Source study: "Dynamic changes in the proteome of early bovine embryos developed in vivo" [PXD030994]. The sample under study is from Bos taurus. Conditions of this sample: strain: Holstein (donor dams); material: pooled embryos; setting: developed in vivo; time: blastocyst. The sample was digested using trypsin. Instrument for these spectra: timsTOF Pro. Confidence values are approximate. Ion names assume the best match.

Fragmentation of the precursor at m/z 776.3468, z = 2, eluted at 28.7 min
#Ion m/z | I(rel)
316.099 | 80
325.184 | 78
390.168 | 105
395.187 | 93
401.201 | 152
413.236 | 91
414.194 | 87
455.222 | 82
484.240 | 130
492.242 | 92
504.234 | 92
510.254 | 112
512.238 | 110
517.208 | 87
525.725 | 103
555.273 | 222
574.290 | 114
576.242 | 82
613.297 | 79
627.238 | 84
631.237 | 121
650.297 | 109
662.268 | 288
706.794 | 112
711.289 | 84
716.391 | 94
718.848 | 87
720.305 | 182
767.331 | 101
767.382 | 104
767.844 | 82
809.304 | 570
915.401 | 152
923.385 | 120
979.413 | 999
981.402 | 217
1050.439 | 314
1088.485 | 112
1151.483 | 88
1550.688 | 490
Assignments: 662.268 [y6]; 809.304 [y7 +M(+15.99)]; 979.413 [y9 +GL]; 1050.439 [y10 +A]; 525.725 [y10(2+)]; 1151.483 [y11 +T]; 576.242 [y11(2+)]; 401.201 [b4]; 517.208 [y10-17(2+)]; 711.289 [y14-17(2+)]; 484.240 [b5-18]; 555.273 [b6-18]; 767.331 [precursor-18(2+)]; 767.844 [precursor-17(2+)]
Top candidate: ITDATAGLM(+15.99)GEEDGR, 90%
PTMs: oxidation on M9; Calculated mass: 1550.6883 Da; Backbone bonds with an ion: 5 of 14; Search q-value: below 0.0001; Residues the ladder does not order: I1-A4, G7-L8, G10-R15